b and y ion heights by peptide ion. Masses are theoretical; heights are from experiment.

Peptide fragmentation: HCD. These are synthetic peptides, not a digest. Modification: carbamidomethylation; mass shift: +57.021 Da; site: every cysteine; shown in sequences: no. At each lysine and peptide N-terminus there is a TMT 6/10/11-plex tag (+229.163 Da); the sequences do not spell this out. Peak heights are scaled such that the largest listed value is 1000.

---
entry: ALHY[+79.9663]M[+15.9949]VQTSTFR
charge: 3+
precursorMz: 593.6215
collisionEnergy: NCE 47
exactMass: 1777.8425
m_z: [175.119,276.179,301.207,306.161,322.187,397.694,414.291,423.235,471.211,493.242,510.267,551.350,611.315,739.373,794.380,838.442]
abundance: [380,460,470,20,80,460,1000,50,70,40,100,390,130,110,50,70]
assignment: ["y1","b3++","b1","y5++","y2","b4++","b2","y3","b5++","y8++","y4","b3","y5","y6","b4","y7"]

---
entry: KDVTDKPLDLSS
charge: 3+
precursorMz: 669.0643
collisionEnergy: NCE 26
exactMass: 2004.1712
m_z: [193.082,294.218,351.731,401.265,451.789,509.303,631.330,687.932,793.000,850.513,907.056,988.588,1017.598,1204.662,1303.731]
abundance: [83,56,778,222,83,1000,167,472,56,83,56,250,28,28,83]
assignment: ["y2","b1++","b2++","b3++","b4++","b5++","y6","b6++","b8++","b9++","b10++","y7","b5","y9","y10"]

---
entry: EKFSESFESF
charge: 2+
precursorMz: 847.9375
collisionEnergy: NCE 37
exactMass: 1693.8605
m_z: [166.086,253.118,359.213,540.310,583.827,657.361,716.471,721.882,765.398,863.539,950.571,1079.614,1166.646,1313.714,1336.662,1442.757]
abundance: [200,140,110,670,1000,490,80,840,250,80,60,150,150,50,30,40]
assignment: ["y1","y2","b1","b5++","b6++","b7++","b2","b8++","b9++","b3","b4","b5","b6","b7","y9","b8"]

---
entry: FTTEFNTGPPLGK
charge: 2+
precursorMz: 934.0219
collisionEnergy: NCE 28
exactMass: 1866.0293
m_z: [376.276,377.239,433.297,478.286,546.381,579.334,580.337,643.434,708.377,740.487,797.508,855.445,898.556,969.488,1012.599,1070.536,1127.557,1159.667,1224.610,1288.710,1389.758,1434.747,1490.805]
abundance: [360,470,610,330,50,200,50,170,580,1000,770,330,400,340,280,290,440,240,40,60,50,60,80]
assignment: ["y1","b1","y2","b2","y3","b3","y9++","y4","b4","y5","y6","b5","y7","b6","y8","b7","b8","y9","b9","y10","y11","b11","y12"]

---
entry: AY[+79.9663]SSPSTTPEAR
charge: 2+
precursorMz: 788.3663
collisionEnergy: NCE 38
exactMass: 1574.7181
m_z: [175.119,246.156,301.207,375.199,472.251,544.237,573.299,631.269,674.347,718.301,858.432,902.386,945.464,1032.496,1104.481,1275.525,1330.577,1401.614]
abundance: [520,1000,340,20,510,190,140,130,80,310,330,50,100,120,20,80,80,90]
assignment: ["y1","y2","b1","y3","y4","b2","y5","b3","y6","b4","y8","b6","y9","y10","b8","y11","b10","b11"]

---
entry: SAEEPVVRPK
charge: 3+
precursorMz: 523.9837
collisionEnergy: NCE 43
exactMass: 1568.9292
m_z: [237.168,317.202,364.753,376.276,388.239,462.813,473.328,517.282,527.335,549.311,591.856,597.838,627.374,629.430,646.325,728.498,743.377,827.566,842.446,924.619,941.514,1053.662,1182.704]
abundance: [90,180,30,220,200,730,960,530,160,80,50,20,100,40,1000,30,120,40,180,200,50,40,50]
assignment: ["y2++","b1","y4++","y1","b2","y6++","y2","b3","y7++","b8++","y8++","b9++","y9++","y3","b4","y4","b5","y5","b6","y6","b7","y7","y8"]

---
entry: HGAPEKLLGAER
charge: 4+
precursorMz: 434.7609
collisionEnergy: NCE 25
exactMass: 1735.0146
m_z: [175.119,184.118,212.629,248.147,273.156,296.674,304.162,360.219,361.195,367.229,375.199,397.913,414.585,424.251,432.220,435.608,457.272,495.288,508.327,539.824,545.304,572.848,596.366,621.374,652.908,656.893,658.388,721.383]
abundance: [70,90,290,300,30,10,20,580,70,80,40,280,670,230,800,40,10,780,250,340,360,180,260,1000,20,20,100,10]
assignment: ["y1","b1++","b2++","b3++","y5++","b4++","y2","b6+++","b5++","b1","y3","b7+++","y9+++","b2","y4","b8+++","y11+++","b3","y7++","b6++","y5","y8++","b7++","y9++","b8++","y10++","y6","b5"]

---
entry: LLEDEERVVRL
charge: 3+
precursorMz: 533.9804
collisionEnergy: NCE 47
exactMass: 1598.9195
m_z: [132.102,288.203,321.724,343.254,386.245,387.271,450.767,456.338,486.340,508.280,557.801,572.801,585.381,607.335,629.344,656.869,700.408,829.450,958.493]
abundance: [60,110,100,1000,160,170,160,640,260,30,280,210,310,50,110,90,680,150,50]
assignment: ["y1","y2","y5++","b1","y6++","y3","y7++","b2","y4","y8++","b7++","y9++","b3","b8++","y10++","b9++","b4","b5","b6"]

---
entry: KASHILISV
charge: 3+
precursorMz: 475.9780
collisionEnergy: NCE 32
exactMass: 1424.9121
m_z: [118.086,205.118,318.202,373.252,431.286,441.782,498.324,554.866,611.408,654.924]
abundance: [30,130,10,20,20,1000,680,520,50,10]
assignment: ["y1","y2","y3","b3++","y4","b4++","b5++","b6++","b7++","b8++"]

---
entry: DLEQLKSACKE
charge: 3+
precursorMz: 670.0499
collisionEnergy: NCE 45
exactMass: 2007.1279
m_z: [345.197,458.281,505.318,587.324,590.842,593.366,636.882,647.384,665.349,672.400,711.413,715.382,736.386,752.416,775.934,823.418,828.466,832.476]
abundance: [1000,240,100,410,30,60,30,20,130,20,10,350,100,10,10,180,130,30]
assignment: ["b1","b2","y2","b3","y6++","b6++","b7++","y7++","y3","b8++","y8++","b4","y4","b9++","y9++","y5","b5","y10++"]

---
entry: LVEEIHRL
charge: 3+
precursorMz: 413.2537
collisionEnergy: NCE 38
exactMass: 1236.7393
m_z: [132.102,213.135,269.677,288.203,343.254,425.262,442.323,538.346,571.365,667.389,700.408,796.431,813.492,895.500]
abundance: [50,280,40,210,1000,990,750,250,680,160,310,80,20,20]
assignment: ["y1","y3++","y4++","y2","b1","y3","b2","y4","b3","y5","b4","y6","b5","y7"]

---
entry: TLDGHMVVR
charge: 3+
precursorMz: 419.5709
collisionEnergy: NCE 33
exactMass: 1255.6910
m_z: [175.119,274.187,321.181,331.218,349.692,373.256,377.208,407.205,442.729,444.302,463.747,504.296,559.329,616.350,641.355,698.377,753.409,813.404,926.488]
abundance: [340,110,200,130,140,460,240,30,60,110,20,1000,640,800,40,70,50,50,30]
assignment: ["y1","y2","y5++","b1","y6++","y3","b5++","y7++","b6++","b2","y8++","y4","b3","b4","y5","y6","b5","y7","y8"]

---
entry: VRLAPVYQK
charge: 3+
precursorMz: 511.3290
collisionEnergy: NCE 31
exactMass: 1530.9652
m_z: [243.174,252.671,299.716,334.202,335.234,376.276,383.760,432.263,433.295,504.334,514.826,578.856,667.398,669.461,766.466,863.519,865.582,934.556]
abundance: [130,60,90,160,280,1000,230,160,470,850,510,220,670,100,80,170,170,50]
assignment: ["b2++","y2++","b3++","y3++","b4++","y1","b5++","y5++","b6++","y2","b7++","b8++","y3","b4","y4","y5","b6","y6"]